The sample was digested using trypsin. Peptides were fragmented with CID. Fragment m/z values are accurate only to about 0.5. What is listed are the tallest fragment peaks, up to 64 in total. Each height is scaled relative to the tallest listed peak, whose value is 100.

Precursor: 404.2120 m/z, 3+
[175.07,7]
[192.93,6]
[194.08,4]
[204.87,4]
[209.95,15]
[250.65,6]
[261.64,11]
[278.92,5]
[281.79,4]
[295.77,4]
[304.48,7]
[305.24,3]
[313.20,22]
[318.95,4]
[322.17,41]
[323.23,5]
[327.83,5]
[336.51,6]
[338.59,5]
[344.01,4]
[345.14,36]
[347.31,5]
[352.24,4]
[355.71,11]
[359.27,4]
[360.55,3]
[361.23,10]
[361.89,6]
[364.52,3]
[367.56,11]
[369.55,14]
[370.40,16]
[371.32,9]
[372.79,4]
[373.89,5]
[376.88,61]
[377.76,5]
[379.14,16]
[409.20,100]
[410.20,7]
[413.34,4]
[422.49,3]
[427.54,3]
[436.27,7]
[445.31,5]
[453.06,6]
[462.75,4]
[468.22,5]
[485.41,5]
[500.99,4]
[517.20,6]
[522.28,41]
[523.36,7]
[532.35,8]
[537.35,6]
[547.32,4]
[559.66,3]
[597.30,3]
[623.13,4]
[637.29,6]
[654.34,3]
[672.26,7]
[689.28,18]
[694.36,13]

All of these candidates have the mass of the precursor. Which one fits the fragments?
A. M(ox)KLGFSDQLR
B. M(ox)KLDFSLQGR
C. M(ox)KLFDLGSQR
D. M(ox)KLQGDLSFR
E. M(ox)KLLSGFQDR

Selected: D, M(ox)KLQGDLSFR.

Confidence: near certain, 99%
Assigned peaks:
y1: 175.07
y4^2: 261.64
y2: 322.17
b6^2: 345.14
a3: 361.23
y3: 409.20
y3 13C: 410.20
y8^2: 468.22
b4: 517.20
y4: 522.28
y4 13C: 523.36
y9^2: 532.35
y5: 637.29
b6: 689.28
y6: 694.36